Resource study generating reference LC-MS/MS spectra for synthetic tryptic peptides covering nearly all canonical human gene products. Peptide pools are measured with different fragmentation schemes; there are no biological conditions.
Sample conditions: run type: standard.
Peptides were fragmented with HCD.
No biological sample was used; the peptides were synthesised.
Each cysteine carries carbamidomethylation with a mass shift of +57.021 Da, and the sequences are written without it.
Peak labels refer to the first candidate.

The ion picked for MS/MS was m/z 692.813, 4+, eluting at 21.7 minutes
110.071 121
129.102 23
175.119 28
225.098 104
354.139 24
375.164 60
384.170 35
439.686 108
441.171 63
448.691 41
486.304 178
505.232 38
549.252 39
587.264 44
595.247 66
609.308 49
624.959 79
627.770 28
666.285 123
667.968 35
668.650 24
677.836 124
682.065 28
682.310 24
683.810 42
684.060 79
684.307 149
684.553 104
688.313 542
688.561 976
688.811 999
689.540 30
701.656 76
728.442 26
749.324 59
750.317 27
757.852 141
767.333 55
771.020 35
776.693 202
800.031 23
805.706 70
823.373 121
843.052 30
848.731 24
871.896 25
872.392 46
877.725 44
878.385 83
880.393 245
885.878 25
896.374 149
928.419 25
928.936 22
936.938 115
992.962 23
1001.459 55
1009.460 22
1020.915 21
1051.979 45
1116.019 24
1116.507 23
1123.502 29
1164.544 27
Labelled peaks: y1 +R at 175.119; y4 +PTL at 486.304; y6 +NK at 728.442; y10++ at 609.308; y11++ +H at 677.836; y12++ +C at 757.852; y13++ +M at 823.373; y13+++ at 549.252; y14++ +N at 880.393; y14+++ at 587.264; y15++ +L at 936.938; y15+++ at 624.959; y16++ +E at 1001.459; y16+++ at 667.968; y17++ +T at 1051.979; y17+++ at 701.656; y19++ +GA at 1116.019; y20++ +P at 1164.544; y20+++ at 776.693; y21+++ +S at 805.706; y23+++ +SE at 877.725; b2 +HS at 225.098; b3 +E at 354.139; b4 +S at 441.171; b6 +PG at 595.247; b7 +A at 666.285; b8 +T at 767.333; b8++ at 384.170; b9 +E at 896.374; b9++ at 448.691; b10 +L at 1009.460; b10++ at 505.232; b11 +N at 1123.502; b12++ +M at 627.770; y15-NH3++ at 928.419; b8-H2O at 749.324; b8-H2O++ at 375.164; b9-H2O++ at 439.686; parent-H2O++++ at 688.313; parent-NH3++++ at 688.561; H immonium at 110.071; parent-NH3++++ isotope at 688.811
Best candidate: HSESPGATELNMCHSNCQNKPTLR
Est. probability: 99%
Modifications: only the fixed ones | Theoretical neutral mass: 2767.2225 Da | Explained intensity: 86% | Bonds covered: 17 of 23 | Measured neutral mass: 2767.223 Da | Stretches of unproven order: S15-Q18, N19-K20, P21-L23